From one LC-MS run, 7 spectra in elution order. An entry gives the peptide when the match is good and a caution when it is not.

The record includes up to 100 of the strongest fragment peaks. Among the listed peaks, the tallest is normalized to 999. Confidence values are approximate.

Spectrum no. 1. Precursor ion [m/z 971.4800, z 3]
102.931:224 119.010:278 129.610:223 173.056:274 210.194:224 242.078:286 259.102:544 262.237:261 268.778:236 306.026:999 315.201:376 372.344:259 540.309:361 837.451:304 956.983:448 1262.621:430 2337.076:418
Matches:
1) GDSQPSTVVQPLSHPSRN(deam)GEPEAPQPAK selected as M+1 (0.60)
Annotation: 315.201 y(3) +PAK | 540.309 y(5) +PQ | 837.451 y(8) +PEA | 956.983 y(18)²⁺ | 1262.621 y(24)²⁺ | 173.056 b(2) +GD | 242.078 b(3)-H2O

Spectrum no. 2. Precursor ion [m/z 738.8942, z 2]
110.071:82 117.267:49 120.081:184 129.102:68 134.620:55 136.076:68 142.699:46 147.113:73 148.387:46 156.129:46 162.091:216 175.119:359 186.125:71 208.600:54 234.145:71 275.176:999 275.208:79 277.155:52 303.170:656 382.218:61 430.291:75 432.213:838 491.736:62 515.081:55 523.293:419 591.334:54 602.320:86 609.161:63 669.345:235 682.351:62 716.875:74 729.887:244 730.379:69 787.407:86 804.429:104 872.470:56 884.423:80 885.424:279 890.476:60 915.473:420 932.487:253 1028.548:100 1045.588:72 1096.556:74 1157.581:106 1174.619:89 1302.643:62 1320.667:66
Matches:
1) (+26)-LYEIGAGTSEVRR (0.90)
Mass error: +0.4 ppm; Source protein: Isovaleryl-CoA dehydrogenase, mitochondrial (IVD, P26440); Position in protein: 402-414; Order taken from the database: T8-E10, V11-R12
Annotation: 175.119 y(1) +R | 430.291 y(3) +VR | 804.429 y(7) | 932.487 y(9) +GA | 1045.588 y(10) +I | 523.293 y(10)²⁺ | 1174.619 y(11) +E | 669.345 y(12)²⁺ +Y | 303.170 b(2) +(+26)-LY | 432.213 b(3) +E | 602.320 b(5) +IG | 730.379 b(7) +AG | 787.407 y(7)-NH3 | 915.473 y(9)-NH3 | 1028.548 y(10)-NH3 | 1157.581 y(11)-NH3 | 1320.667 y(12)-NH3 | 275.176 a(2) | 729.887 prec-H2O²⁺ | 136.076 imm(Y)

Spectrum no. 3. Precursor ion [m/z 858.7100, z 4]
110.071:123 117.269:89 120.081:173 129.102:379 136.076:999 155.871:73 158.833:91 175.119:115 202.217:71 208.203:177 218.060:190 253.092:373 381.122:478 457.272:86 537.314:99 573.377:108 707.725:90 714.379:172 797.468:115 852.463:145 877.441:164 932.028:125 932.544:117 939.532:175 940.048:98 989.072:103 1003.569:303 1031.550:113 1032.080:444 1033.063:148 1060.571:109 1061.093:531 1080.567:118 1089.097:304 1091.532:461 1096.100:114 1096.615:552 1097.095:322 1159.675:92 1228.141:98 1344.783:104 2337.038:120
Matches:
1) KSQIQEYVDYNGGAGVQHIALKTEDIITAIR selected as M+1 (0.90)
Source protein: 4-hydroxyphenylpyruvate dioxygenase (HPD, P32754); Position in protein: 249-279; Order taken from the database: K1-I4, Q5-E6, G13-A14, G15-Q17, H18-L21, K22-I26, I27-I30
Annotation: 175.119 y(1) +R | 573.377 y(5) | 1159.675 y(10) | 797.468 y(14)²⁺ | 939.532 y(17)²⁺ +GVQ | 1003.569 y(19)²⁺ +GA | 1032.080 y(20)²⁺ +G | 1089.097 y(21)²⁺ +N | 1228.141 y(23)²⁺ +DY | 457.272 b(4) | 714.379 b(6) +QE | 877.441 b(7) +Y | 1091.532 b(9) +VD | 110.071 imm(H) | 136.076 imm(Y)

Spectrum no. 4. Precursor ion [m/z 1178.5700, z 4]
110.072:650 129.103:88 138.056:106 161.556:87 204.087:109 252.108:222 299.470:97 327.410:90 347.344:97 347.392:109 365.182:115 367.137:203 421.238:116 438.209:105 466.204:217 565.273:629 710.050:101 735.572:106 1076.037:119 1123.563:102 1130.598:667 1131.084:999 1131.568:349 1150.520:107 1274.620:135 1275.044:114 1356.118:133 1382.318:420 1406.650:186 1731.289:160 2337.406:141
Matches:
1) HNDVVPTMAQGVLEYKDTYGDDPVSN(deam)QNIQYFLDRFYLSR selected as M+2 (0.30)
2) HNDVVPTMAQGVLEYKDTYGDDPVSNQN(deam)IQYFLDRFYLSR selected as M+2 (0.30)
3) HNDVVPTMAQGVLEYKDTYGDDPVSNQNIQ(deam)YFLDRFYLSR selected as M+2 (0.10)
4) HNDVVPTMAQGVLEYKDTYGDDPVSNQ(deam)NIQYFLDRFYLSR selected as M+2 (0.10)
Annotation for the first candidate: 421.238 y(6)²⁺ | 1131.084 y(18)²⁺ | 1274.620 y(21)²⁺ +GDD | 1356.118 y(22)²⁺ +Y | 1406.650 y(23)²⁺ +T | 1382.318 y(35)³⁺ | 252.108 b(2) +HN | 367.137 b(3) +D | 466.204 b(4) +V | 565.273 b(5) +V | 1150.520 b(11) | 438.209 a(4) | 110.072 imm(H)

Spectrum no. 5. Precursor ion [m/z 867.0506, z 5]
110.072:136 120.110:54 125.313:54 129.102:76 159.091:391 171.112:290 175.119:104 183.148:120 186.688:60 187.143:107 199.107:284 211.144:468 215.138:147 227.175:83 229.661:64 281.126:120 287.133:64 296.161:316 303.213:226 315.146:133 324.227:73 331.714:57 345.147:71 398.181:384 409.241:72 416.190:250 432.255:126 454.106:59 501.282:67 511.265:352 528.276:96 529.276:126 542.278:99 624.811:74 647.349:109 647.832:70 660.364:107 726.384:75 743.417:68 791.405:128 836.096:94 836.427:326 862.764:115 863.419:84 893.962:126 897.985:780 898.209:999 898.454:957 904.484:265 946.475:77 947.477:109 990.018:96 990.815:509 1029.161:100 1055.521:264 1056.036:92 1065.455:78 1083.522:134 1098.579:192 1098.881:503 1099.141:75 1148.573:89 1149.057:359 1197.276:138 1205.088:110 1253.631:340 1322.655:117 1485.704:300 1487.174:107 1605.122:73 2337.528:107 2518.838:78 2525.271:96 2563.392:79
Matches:
1) AGWTIITPPTPIIPDDHPLWMSSK(ac)WLSMNVLMLDEKR (0.25)
Annotation: 175.119 y(1) +R | 303.213 y(2) +K | 432.255 y(3) +E | 660.364 y(5) +LD | 791.405 y(6) +M | 904.484 y(7) +L | 946.475 y(15)²⁺ | 990.018 y(16)²⁺ +S | 1055.521 y(17)²⁺ +M | 1148.573 y(18)²⁺ +W | 1205.088 y(19)²⁺ +L | 1253.631 y(20)²⁺ +P | 836.096 y(20)³⁺ | 1485.704 y(24)²⁺ | 990.815 y(24)³⁺ | 315.146 b(3) +AGW | 416.190 b(4) +T | 529.276 b(5) +I | 743.417 b(7) +IT | 893.962 y(14)-H2O²⁺ | 398.181 b(4)-H2O | 511.265 b(5)-H2O | 501.282 a(5) | 296.161 internal-TPP | 324.227 internal-PII | 409.241 internal-ITPP | 110.072 imm(H) | 159.091 imm(W)

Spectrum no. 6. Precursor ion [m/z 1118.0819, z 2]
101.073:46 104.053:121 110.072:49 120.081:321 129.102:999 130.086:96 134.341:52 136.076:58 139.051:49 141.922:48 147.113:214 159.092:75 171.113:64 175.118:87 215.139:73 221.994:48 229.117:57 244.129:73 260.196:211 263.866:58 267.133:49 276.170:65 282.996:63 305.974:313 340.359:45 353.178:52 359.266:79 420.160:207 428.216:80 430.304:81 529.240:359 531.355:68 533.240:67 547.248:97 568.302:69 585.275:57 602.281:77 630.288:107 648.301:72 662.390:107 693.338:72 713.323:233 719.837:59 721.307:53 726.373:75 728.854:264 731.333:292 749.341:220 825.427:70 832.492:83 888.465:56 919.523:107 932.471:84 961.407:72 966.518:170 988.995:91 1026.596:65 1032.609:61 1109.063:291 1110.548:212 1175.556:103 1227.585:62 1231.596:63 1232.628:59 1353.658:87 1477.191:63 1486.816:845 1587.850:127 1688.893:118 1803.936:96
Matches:
1) (ac)-GGFKDTTPDELLSAVMTAVLK (0.85)
Mass error: -0.5 ppm; Source protein: 3-ketoacyl-CoA thiolase, peroxisomal (ACAA1, P09110); Position in protein: 54-74; Order taken from the database: G1-F3, P8-D9, E10-L11, A14-V15
Annotation: 147.113 y(1) +K | 260.196 y(2) +L | 359.266 y(3) +V | 430.304 y(4) +A | 531.355 y(5) +T | 662.390 y(6) +M | 832.492 y(8) +AV | 919.523 y(9) +S | 1032.609 y(10) +L | 1486.816 y(14) | 1587.850 y(15) +T | 1688.893 y(16) +T | 1803.936 y(17) +D | 966.518 y(18)²⁺ +K | 547.248 b(5) | 648.301 b(6) +T | 749.341 b(7) +T | 961.407 b(9) +PD | 602.281 b(11)²⁺ +EL | 129.102 y(1)-H2O | 130.086 y(1)-NH3 | 139.051 b(2)-H2O | 529.240 b(5)-H2O | 630.288 b(6)-H2O | 731.333 b(7)-H2O | 693.338 b(13)-H2O²⁺ | 728.854 b(14)-H2O²⁺ | 1109.063 prec-H2O²⁺ | 171.113 internal-AV | 244.129 internal-KD | 276.170 internal-FK | 104.053 imm(M) | 120.081 imm(F)

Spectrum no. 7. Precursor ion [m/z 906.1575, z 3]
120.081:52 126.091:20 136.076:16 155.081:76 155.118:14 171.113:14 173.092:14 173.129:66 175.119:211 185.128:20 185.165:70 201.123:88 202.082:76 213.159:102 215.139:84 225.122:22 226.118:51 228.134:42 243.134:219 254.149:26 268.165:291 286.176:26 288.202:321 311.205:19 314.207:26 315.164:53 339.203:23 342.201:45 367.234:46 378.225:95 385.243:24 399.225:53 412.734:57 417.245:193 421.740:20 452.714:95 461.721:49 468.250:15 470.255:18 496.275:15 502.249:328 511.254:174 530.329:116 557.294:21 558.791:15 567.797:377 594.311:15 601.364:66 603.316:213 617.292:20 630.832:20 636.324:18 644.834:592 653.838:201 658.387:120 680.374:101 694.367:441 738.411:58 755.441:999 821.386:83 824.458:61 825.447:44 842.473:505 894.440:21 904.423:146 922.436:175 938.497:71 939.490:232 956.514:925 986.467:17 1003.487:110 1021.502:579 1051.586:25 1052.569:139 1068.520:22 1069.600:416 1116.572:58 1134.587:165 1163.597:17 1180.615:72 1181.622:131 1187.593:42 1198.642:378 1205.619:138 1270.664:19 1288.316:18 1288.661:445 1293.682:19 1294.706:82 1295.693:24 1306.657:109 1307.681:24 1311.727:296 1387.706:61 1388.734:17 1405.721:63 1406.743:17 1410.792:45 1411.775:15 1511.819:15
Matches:
1) (ac)-KLDSMGFTVLATVLELNSPGAIELR (0.90)
Mass error: -0.4 ppm; Source protein: 11-beta-hydroxysteroid dehydrogenase type 2 (HSD11B2, P80365); Position in protein: 101-125; Order taken from the database: L2-D3, S4-M5, G6-F7
Annotation: 175.119 y(1) +R | 288.202 y(2) +L | 417.245 y(3) +E | 530.329 y(4) +I | 601.364 y(5) +A | 658.387 y(6) +G | 755.441 y(7) +P | 378.225 y(7)²⁺ | 842.473 y(8) +S | 421.740 y(8)²⁺ | 956.514 y(9) +N | 1069.600 y(10) +L | 1198.642 y(11) +E | 1311.727 y(12) +L | 1410.792 y(13) +V | 171.113 b(1) +(ac)-K | 399.225 b(3) +LD | 617.292 b(5) +SM | 821.386 b(7) +GF | 922.436 b(8) +T | 461.721 b(8)²⁺ | 1021.502 b(9) +V | 511.254 b(9)²⁺ | 1134.587 b(10) +L | 567.797 b(10)²⁺ | 1205.619 b(11) +A | 603.316 b(11)²⁺ | 653.838 b(12)²⁺ +T | 738.411 y(7)-NH3 | 824.458 y(8)-H2O | 825.447 y(8)-NH3 | 412.734 y(8)-H2O²⁺ | 938.497 y(9)-H2O | 939.490 y(9)-NH3 | 1051.586 y(10)-H2O | 1052.569 y(10)-NH3 | 1181.622 y(11)-NH3 | 1294.706 y(12)-NH3 | 468.250 b(4)-H2O | 904.423 b(8)-H2O | 452.714 b(8)-H2O²⁺ | 1003.487 b(9)-H2O | 502.249 b(9)-H2O²⁺ | 1116.572 b(10)-H2O | 558.791 b(10)-H2O²⁺ | 594.311 b(11)-H2O²⁺ | 1288.661 b(12)-H2O | 644.834 b(12)-H2O²⁺ | 694.367 b(13)-H2O²⁺ | 894.440 a(8) | 155.081 internal-PG | 173.092 internal-AT | 173.129 internal-TV-CO | 185.128 internal-LA | 185.165 internal-VL-CO | 201.123 internal-TV | 202.082 internal-NS | 213.159 internal-VL | 215.139 internal-LE-CO | 225.122 internal-LE-H2O | 226.118 internal-PGA | 228.134 internal-LN | 243.134 internal-LE | 268.165 internal-LAT-H2O | 286.176 internal-LAT | 314.207 internal-TVL | 315.164 internal-LNS | 339.203 internal-PGAI | 342.201 internal-VLE | 385.243 internal-TVLA | 120.081 imm(F)

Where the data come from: The biological source of the sample is Homo sapiens. Sample conditions: run type: fraction series; material: kidney cortex biopsy, pooled; fraction: gel slice 15. The enzyme used for digestion was trypsin. Mass spectrometer used: Q Exactive HF.